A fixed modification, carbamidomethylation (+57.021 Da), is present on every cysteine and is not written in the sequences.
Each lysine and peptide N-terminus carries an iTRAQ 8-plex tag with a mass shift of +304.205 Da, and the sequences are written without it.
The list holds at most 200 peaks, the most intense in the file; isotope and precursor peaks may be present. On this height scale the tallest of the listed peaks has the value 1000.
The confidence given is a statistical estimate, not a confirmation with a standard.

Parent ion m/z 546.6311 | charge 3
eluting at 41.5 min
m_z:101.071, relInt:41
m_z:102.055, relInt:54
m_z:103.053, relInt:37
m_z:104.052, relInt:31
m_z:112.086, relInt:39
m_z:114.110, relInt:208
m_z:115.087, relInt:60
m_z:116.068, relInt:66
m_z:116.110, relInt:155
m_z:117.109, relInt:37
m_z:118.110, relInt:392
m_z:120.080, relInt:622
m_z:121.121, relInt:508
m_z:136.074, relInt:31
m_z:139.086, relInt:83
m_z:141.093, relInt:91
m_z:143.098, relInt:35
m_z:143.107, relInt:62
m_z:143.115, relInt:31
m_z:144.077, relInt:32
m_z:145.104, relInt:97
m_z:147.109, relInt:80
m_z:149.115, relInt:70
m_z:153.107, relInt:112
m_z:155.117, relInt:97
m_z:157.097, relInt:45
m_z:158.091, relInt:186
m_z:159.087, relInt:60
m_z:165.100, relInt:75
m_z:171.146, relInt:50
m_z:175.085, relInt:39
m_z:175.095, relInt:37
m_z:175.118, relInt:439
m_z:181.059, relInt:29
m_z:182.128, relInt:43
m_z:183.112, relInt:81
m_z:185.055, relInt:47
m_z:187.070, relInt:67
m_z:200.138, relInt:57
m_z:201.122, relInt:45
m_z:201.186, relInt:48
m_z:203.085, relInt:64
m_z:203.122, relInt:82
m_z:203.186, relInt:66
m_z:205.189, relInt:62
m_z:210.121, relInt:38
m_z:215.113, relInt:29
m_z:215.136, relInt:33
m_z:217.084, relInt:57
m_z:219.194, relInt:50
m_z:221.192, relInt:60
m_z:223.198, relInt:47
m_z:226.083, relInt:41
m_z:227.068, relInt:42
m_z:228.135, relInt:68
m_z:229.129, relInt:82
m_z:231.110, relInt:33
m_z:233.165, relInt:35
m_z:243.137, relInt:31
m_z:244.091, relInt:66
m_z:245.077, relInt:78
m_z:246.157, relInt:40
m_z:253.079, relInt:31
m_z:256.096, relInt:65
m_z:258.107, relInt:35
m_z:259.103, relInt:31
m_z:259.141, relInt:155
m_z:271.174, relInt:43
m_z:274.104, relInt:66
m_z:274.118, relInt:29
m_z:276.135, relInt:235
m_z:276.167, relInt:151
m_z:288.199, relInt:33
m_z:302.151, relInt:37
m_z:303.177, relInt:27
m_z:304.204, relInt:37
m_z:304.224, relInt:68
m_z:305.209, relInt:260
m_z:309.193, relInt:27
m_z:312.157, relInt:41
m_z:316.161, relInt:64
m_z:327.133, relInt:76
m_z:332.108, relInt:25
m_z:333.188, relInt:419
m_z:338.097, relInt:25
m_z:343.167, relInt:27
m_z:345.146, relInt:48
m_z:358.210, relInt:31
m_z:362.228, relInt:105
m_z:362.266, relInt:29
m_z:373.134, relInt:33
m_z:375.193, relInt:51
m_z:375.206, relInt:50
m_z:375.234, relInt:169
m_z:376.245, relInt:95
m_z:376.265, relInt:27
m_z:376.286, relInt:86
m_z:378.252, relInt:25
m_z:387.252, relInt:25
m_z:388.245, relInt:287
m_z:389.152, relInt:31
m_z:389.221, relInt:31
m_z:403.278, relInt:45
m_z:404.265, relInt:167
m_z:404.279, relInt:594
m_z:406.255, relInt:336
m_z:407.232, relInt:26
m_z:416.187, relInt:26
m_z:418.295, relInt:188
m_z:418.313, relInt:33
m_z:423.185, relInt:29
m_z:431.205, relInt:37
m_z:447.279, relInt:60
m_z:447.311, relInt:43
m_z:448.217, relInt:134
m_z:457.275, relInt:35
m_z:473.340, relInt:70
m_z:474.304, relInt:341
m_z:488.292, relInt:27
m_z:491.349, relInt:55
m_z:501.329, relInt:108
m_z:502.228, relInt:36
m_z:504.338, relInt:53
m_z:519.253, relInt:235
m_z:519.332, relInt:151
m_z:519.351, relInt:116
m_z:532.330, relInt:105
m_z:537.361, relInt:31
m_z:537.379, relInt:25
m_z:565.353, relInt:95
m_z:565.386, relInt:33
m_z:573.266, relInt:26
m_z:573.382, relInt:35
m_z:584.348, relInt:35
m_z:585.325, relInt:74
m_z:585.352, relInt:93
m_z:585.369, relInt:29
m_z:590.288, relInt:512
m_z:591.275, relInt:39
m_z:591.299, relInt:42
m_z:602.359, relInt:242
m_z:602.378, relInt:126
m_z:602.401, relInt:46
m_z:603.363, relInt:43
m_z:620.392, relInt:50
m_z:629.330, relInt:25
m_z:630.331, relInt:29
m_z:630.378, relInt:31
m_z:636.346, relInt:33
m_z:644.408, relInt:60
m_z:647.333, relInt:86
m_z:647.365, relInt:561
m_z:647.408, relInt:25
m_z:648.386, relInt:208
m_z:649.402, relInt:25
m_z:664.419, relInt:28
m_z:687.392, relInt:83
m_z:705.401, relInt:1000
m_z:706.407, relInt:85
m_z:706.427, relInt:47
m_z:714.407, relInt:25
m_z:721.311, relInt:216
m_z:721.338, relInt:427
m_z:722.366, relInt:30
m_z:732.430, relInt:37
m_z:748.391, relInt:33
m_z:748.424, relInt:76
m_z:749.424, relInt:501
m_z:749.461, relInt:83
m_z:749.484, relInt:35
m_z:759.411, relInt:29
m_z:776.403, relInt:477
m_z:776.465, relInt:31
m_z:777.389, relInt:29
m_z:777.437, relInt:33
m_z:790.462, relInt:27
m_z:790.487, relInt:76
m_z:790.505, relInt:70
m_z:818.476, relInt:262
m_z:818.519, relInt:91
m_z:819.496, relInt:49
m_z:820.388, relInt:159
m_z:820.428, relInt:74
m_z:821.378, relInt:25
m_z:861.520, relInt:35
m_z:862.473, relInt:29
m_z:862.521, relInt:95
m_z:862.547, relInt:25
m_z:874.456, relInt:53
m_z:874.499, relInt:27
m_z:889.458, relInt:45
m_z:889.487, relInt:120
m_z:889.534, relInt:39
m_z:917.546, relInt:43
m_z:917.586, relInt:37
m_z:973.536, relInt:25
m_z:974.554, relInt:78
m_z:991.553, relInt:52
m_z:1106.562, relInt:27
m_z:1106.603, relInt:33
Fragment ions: immonium E at 102.055; immonium M at 104.052; immonium R-NH3 at 112.086; tag reporter at 114.110; tag reporter at 116.110; tag reporter at 117.109; tag reporter at 118.110; tag reporter at 121.121; y1-NH3 at 158.091; y1 at 175.118; y2-NH3 at 229.129; y2 at 246.157; int AAD at 258.107; int ADS at 274.104; int VMA at 302.151; y3-NH3 at 316.161; y3 at 333.188; b1 at 406.255; y4 at 448.217; a2 at 491.349; b2-H2O at 501.329; y5-NH3 at 502.228; y5 at 519.253; b2 at 519.351; y6-NH3 at 573.266; y6 at 590.288; a3 at 620.392; b3-H2O at 630.378; b3 at 648.386; b4-H2O at 687.392; b4 at 705.401; b4+i at 706.407; y7 at 721.338; b5 at 818.476; y8 at 820.388; b6 at 917.546
Candidate: TIEGIVMAADSAR
Certainty: 0.99
Modified residues: only the fixed ones; Elemental formula: C62[13C]7H120N19[15N]O23S; Theoretical neutral mass: 1636.8761 Da; Precursor mass error: -2.8 ppm; Matched intensity: 35%; From protein: Dynamin-type G domain-containing protein (SRL, A0ABI7WE53); Residues: 502-514; Precursor neutral mass: 1636.871 Da; Order taken from the database: none

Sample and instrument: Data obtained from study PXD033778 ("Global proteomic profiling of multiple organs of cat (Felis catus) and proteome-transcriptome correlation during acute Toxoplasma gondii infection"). Derived from Felis catus. Recorded for this sample: time: 7 days post-infection. Enzyme used for proteolysis: trypsin. The data come from TripleTOF 5600.